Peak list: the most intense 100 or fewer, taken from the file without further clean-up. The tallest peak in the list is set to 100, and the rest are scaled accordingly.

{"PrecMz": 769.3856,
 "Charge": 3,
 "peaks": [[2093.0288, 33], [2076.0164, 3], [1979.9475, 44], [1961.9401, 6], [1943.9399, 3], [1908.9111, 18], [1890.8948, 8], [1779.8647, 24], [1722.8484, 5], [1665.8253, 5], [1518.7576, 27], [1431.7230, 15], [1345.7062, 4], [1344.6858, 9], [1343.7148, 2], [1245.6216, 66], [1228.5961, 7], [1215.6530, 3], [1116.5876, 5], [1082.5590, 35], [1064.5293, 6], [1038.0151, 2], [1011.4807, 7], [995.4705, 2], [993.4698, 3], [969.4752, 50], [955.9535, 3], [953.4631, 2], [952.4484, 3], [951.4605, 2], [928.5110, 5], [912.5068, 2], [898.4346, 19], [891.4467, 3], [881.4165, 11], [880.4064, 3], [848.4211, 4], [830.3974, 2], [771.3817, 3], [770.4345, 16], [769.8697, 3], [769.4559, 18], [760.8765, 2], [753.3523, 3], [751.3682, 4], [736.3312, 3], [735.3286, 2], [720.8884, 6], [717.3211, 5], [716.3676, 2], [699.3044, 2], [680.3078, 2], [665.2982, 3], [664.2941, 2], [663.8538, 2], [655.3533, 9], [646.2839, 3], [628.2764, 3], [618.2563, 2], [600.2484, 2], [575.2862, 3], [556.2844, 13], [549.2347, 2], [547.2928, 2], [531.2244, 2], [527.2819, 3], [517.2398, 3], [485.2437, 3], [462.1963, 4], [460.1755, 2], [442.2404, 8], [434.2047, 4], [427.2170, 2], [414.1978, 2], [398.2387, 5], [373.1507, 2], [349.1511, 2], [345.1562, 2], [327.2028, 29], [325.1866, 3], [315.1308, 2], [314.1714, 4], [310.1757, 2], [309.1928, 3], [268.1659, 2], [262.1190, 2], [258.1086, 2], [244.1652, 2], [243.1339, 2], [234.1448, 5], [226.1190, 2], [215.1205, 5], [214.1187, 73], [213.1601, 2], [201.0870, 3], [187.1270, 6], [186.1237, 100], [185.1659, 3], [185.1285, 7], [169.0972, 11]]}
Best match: NVIAEGGFSSVYLAQDVNHASK
ID confidence: almost certain
PTMs: none | Monoisotopic mass: 2305.1339 Da | Error: +0.5 ppm | Share of listed intensity explained: 79% | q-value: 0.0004 | Observed mass: 2305.135 Da | Stretches of unproven order: N1-V2, Q15-D16, H19-A20, S21-K22
Labelled peaks: internal IA (185.1285) | internal VI-28 (185.1659) | a2 (186.1237) | a2 isotope (187.1270) | internal AE (201.0870) | internal VI (213.1601) | b2 (214.1187) | b2 isotope (215.1205) | y2 (234.1448) | internal AEG (258.1086) | internal GGF (262.1190) | b3-18 (309.1928) | b3-17 (310.1757) | internal IAE (314.1714) | internal AQD (315.1308) | b3 (327.2028) | internal GGFS (349.1511) | b4 (398.2387) | internal AQDV (414.1978) | y4 (442.2404) | y9^2 (485.2437) | b5 (527.2819) | y5 (556.2844) | y6 (655.3533) | y13^2 (716.3676) | y14-17^2 (751.3682) | y7-17 (753.3523) | y8-17 (881.4165) | y8 (898.4346) | y9-18 (951.4605) | y9-17 (952.4484) | y9 (969.4752) | y20-18^2 (1038.0151) | y10 (1082.5590) | y11-17 (1228.5961) | y11 (1245.6216) | y12 (1344.6858) | y13 (1431.7230) | y14 (1518.7576) | y15 (1665.8253) | y16 (1722.8484) | y17 (1779.8647) | y18-18 (1890.8948) | y18 (1908.9111) | y19-18 (1961.9401) | y19 (1979.9475) | y20-17 (2076.0164) | y20 (2093.0288)

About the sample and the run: Sample origin: Arabidopsis thaliana. Experimental condition: strain: Col-0; material: root; treatment: biotin 150 µM, 1 h; extract: streptavidin pull-down of biotinylated proteins. Enzyme: trypsin. Which instrument? Q Exactive HF. Peaks come from MaxQuant's processed lists, in which most multiply charged fragments are given as 1+.